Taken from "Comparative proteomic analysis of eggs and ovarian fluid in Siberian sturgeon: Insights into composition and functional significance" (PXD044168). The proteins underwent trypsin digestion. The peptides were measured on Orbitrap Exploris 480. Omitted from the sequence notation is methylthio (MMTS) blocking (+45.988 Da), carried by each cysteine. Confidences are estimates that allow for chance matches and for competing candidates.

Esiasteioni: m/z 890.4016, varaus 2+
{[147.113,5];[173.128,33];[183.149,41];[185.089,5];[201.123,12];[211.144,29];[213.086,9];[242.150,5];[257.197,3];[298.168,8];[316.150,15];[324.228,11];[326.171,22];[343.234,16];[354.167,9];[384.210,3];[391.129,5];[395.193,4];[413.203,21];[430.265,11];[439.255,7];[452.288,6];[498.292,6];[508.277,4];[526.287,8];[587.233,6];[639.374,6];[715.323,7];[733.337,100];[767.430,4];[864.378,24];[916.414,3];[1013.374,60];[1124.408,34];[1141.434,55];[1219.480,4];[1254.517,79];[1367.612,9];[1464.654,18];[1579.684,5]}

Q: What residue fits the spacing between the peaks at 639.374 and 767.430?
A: Observed 128.056, residue mass 128.059, matched to glutamine (Q).

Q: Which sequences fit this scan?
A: SIDPILQCMPGCSPVK
How sure: firm
Next best: none

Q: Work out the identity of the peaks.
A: {"y1+": 147.113, "y3+": 343.234, "y4+": 430.265, "y7+": 733.337, "y8+": 864.378, "y9+": 1013.374, "y10+": 1141.434, "y11+": 1254.517, "y12+": 1367.612, "y13+": 1464.654, "y14+": 1579.684, "b2+": 201.123, "b3+": 316.150, "b4+": 413.203, "b5+": 526.287, "b6+": 639.374, "b7+": 767.430, "y7-H2O+": 715.323, "y10-NH3+": 1124.408, "b4-H2O+": 395.193, "b5-H2O+": 508.277, "a2+": 173.128, "a5+": 498.292, "int. PI-CO": 183.149, "int. PI": 211.144, "int. DP": 213.086, "int. LQ": 242.150, "int. PIL": 324.228, "int. IDP": 326.171, "int. IDPI": 439.255, "int. PILQ": 452.288, "int. PGCSPV": 587.233}

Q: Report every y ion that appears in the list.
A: y1, y3, y4, y7, y8, y9, y10, y11, y12, y13 and y14.

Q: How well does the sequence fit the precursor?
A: From the calculated m/z, 890.4022, an error of -0.6 ppm follows.

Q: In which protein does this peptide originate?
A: Guanylate cyclase (EOD39_8564, A0A662YZ26, Acipenser ruthenus), residues 2662 to 2677 (not unique: other genes encoding it, 1).